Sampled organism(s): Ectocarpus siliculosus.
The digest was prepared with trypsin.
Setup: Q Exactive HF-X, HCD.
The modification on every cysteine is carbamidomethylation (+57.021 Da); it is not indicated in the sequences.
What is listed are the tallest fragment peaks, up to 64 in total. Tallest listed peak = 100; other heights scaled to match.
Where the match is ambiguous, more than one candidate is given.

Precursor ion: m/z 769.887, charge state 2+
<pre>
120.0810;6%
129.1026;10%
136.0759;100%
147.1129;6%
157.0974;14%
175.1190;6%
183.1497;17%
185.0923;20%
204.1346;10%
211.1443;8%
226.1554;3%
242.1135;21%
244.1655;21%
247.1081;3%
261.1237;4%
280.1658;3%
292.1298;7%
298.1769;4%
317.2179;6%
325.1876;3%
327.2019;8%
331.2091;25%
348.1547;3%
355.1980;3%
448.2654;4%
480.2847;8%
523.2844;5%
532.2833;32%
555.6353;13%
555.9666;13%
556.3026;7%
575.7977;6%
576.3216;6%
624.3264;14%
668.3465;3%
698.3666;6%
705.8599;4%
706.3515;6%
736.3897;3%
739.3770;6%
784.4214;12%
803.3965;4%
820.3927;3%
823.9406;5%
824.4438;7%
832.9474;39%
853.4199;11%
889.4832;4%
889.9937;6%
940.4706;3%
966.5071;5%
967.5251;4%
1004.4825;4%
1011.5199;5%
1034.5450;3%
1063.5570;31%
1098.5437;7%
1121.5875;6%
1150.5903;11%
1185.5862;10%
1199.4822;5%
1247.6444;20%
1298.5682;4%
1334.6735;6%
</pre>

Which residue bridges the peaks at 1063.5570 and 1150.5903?
The spacing of 87.0333 matches serine (S), whose residue mass is 87.0320.

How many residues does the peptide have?
Peptide length = 14 residues.

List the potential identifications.
GAYPSPLNYQGFPK
Confidence: 0.99
Competing matches: none

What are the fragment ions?
136.0759  immonium Y
532.2833  y9^2+
1063.5570  y9
244.1655  y2
185.0923  internal PS
1247.6444  y11
183.1497  internal PL-CO
624.3264  y11^2+
157.0974  internal PS-CO
853.4199  y7
1150.5903  y10
129.1026  y1-H2O
211.1443  internal PL
292.1298  b3
147.1129  y1
575.7977  y10^2+
739.3770  y6
120.0810  immonium F
966.5071  y8
705.8599  y12^2+
261.1237  internal YP
298.1769  internal SPL
280.1658  internal SPL-H2O
226.1554  y2-H2O
668.3465  b7-H2O
348.1547  internal YPS
325.1876  internal PLN

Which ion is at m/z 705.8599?
m/z 705.8599 is assigned as y12^2+, that is, the last 12 residues (YPSPLNYQGFPK), charge 2+.

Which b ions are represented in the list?
b3.

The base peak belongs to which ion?
The signal at m/z 136.0759 corresponds to immonium Y, namely the immonium ion of tyrosine.

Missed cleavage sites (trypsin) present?
No.